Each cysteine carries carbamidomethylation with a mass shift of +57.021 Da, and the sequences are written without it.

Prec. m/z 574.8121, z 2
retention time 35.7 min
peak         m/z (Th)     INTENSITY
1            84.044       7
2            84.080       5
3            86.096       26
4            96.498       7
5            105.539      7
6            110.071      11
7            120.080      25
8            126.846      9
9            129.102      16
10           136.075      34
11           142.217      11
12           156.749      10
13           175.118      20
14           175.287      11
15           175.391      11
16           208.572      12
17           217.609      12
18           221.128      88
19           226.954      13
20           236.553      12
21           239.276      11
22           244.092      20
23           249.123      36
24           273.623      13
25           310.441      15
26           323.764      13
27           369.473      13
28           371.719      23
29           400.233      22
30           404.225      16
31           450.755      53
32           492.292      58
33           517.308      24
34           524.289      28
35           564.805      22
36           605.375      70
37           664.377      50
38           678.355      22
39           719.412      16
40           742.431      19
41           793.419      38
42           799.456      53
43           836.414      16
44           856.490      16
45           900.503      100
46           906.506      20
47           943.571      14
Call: TFTGHLGIFR
How sure: 99%
Could also be: none found
Calculated monoisotopic mass: 1147.6138 Da; Precursor mass error: -3.6 ppm; Share of listed intensity explained: 55%; Bond coverage: 7 of 9; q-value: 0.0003; Residues whose order the peaks leave open: G7-F9
Ions assigned: 86.096 (immonium L/I); 110.071 (immonium H); 120.080 (immonium F); 175.118 (y1); 221.128 (a2); 249.123 (b2); 371.719 (y6^2); 400.233 (y7^2); 450.755 (y8^2); 492.292 (y4); 524.289 (y9^2); 605.375 (y5); 742.431 (y6); 799.456 (y7); 900.503 (y8)

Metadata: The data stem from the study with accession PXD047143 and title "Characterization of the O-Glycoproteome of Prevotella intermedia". Source species: Prevotella intermedia ATCC 25611 = DSM 20706. Experimental condition: strain: ATCC 25611. Enzymatic digestion was performed using trypsin. Spectra were acquired on Orbitrap Fusion Lumos.